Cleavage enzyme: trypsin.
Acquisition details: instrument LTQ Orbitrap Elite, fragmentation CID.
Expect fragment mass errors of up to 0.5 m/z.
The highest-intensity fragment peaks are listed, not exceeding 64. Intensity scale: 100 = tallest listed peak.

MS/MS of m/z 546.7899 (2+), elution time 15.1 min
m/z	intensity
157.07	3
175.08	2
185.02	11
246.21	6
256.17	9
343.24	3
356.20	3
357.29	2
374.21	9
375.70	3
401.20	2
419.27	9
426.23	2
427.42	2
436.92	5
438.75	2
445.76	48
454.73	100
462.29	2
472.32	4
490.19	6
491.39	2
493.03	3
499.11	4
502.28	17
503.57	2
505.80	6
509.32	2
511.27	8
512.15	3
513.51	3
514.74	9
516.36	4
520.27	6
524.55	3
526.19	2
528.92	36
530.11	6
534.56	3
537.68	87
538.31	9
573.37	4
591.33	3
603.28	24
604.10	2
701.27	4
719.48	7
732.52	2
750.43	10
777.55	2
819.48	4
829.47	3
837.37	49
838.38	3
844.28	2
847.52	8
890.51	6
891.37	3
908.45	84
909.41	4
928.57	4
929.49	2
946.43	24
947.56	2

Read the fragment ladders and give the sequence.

Precursor m/z 546.7899 at 2+ works out to 1091.565 Da neutral mass.

Series: y; read from: C-terminus; start: water plus a proton (19.018):
y2 246.21: +227.19 = a gap consistent with A + R, or K/Q + V, or L/I + N
y3 374.21: +128.00 = K/Q
y4 502.28: +128.07 = K/Q
y5 603.28: +101.00 = T
y6 750.43: +147.15 = tentatively F, or M(+15.99)
y7 837.37: +86.94 = S
y8 908.45: +71.08 = A
Gap from the last y ion to MH+: 184.12 = a gap consistent with A + L/I, or P + S

b series read N-terminus first; origin at a proton (1.007):
b2 185.02: +184.01 = a gap consistent with A + L/I, or P + S
b3 256.17: +71.15 = A
b4 343.24: +87.07 = S
b5 490.19: +146.95 = tentatively F, or M(+15.99)
b6 591.33: +101.14 = T
b8 847.52: +256.19 = tentatively K/Q + K/Q
b9 946.43: +98.91 = V
The gap from the last b ion to the whole peptide (MH+, less water) is 128.13, which corresponds to K/Q

Result: [184.01]AS[146.95]T(K/Q)(K/Q)V(K/Q), incomplete where a mass is shown.

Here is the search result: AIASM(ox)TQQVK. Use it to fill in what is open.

184.01 Da is AI, whose residues add up to 184.121.
146.95 Da is M(ox), whose residues add up to 147.035.
Its calculated mass is 1091.564 Da, and the precursor gives 1091.565.

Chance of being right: 0.99
Ion assignments: a2 at 157.07 | b2 at 185.02 | y2 at 246.21 | b3 at 256.17 | b4 at 343.24 | y3-H2O at 356.20 | y3 at 374.21 | y6^2 at 375.70 | y7^2 at 419.27 | y8-H2O^2 at 445.76 | y8^2 at 454.73 | b5-H2O at 472.32 | b5 at 490.19 | b5 M+1 at 491.39 | y4 at 502.28 | y9^2 at 511.27 | p-H2O^2 at 537.68 | b6-H2O at 573.37 | b6 at 591.33 | y5 at 603.28 | y5 M+1 at 604.10 | b7-H2O at 701.27 | y6 at 750.43 | b8-H2O at 829.47 | y7 at 837.37 | y7 M+1 at 838.38 | b8 at 847.52 | y8-H2O at 890.51 | y8 at 908.45 | y8 M+1 at 909.41 | b9-H2O at 928.57 | b9 at 946.43 | b9 M+1 at 947.56